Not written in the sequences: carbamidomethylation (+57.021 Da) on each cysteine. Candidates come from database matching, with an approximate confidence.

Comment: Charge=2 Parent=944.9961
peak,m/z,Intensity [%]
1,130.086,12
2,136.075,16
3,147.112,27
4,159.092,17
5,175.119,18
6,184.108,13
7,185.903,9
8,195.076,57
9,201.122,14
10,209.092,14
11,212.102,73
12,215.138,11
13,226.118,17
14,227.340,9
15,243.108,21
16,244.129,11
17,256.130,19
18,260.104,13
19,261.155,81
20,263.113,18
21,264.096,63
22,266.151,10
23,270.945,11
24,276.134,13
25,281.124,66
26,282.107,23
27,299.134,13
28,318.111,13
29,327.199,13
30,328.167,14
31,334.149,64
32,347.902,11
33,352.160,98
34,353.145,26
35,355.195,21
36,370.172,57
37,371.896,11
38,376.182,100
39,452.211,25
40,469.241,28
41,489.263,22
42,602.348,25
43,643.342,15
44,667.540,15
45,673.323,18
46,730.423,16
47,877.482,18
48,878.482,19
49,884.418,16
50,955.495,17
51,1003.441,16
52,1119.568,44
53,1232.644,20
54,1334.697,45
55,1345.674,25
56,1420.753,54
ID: NPSAVSTLNQFQLLN[Deamidated]NK
Estimated probability: 95%
Calculated mass: 1887.9690 Da; Precursor mass error: +4.6 ppm; Intensity explained: 65%; Backbone bonds with an ion: 12 of 16; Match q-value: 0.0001; Measured neutral mass: 1887.978 Da; Residues the ladder does not order: N1-P2, S6-T7, N9-Q10, F11-Q12
Matched peaks: y1-NH3 (130.086), y1 (147.112), a2 (184.108), b2-NH3 (195.076), b2 (212.102), int(TL) (215.138), int(NQ) (243.108), y2-NH3 (244.129), int(PSA) (256.130), y2 (261.155), int(QF) (276.134), b3-H2O (281.124), b3-NH3 (282.107), b3 (299.134), b4-H2O (352.160), b4-NH3 (353.145), int(PSAV) (355.195), b4 (370.172), y3 (376.182), b5-NH3 (452.211), b5 (469.241), y4 (489.263), y5 (602.348), y7 (877.482), y7 iso1 (878.482), y9 (1119.568), y10 (1232.644), y12 (1420.753)

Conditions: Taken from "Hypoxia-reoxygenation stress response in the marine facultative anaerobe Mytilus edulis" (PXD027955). Species sampled: Mytilus edulis. The sample: material: digestive gland mitochondria; extract: phosphoprotein enrichment; treatment: normoxic control. The protein sample was treated with trypsin for digestion. Data acquired on Q Exactive.